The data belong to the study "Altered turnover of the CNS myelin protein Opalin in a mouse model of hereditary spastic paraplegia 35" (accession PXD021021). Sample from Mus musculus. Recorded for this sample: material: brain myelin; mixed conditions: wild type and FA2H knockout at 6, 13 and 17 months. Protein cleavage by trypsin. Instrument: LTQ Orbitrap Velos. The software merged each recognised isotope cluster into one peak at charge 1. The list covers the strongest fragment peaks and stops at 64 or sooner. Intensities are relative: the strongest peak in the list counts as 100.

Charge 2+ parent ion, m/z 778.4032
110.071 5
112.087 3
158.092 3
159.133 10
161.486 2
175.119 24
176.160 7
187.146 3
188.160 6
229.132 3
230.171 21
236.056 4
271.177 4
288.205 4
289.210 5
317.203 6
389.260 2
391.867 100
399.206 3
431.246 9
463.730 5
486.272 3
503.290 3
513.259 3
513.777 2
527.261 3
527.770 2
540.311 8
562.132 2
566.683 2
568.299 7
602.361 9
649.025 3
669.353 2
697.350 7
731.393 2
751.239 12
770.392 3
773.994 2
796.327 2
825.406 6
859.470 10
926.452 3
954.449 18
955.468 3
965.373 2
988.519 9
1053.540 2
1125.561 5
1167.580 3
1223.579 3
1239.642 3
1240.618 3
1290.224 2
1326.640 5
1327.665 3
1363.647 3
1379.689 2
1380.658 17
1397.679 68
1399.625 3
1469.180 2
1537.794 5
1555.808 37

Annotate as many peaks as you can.
imm(H) at 110.07, imm(R-NH3) at 112.09, y(1)-NH3 at 158.09, y(1) at 175.12, tag ion at 230.17, y(2)-NH3 at 271.18, y(2) at 288.21, a(1) at 289.21, b(1) at 317.20, b(2) at 431.25, y(4)-NH3 at 486.27, y(4) at 503.29, b(7) 2+ at 527.26, a(3) at 540.31, b(3) at 568.30, y(5) at 602.36, a(4) at 669.35, b(4) at 697.35, y(6) at 731.39, b(5) at 825.41, y(7) at 859.47, a(6) at 926.45, b(6) at 954.45, y(8) at 988.52, y(9) at 1125.56, b(8) at 1167.58, precursor at 1555.81

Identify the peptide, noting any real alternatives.
[+229.1629]-SNHEQEVNTLR
Confidence: very strong, 99%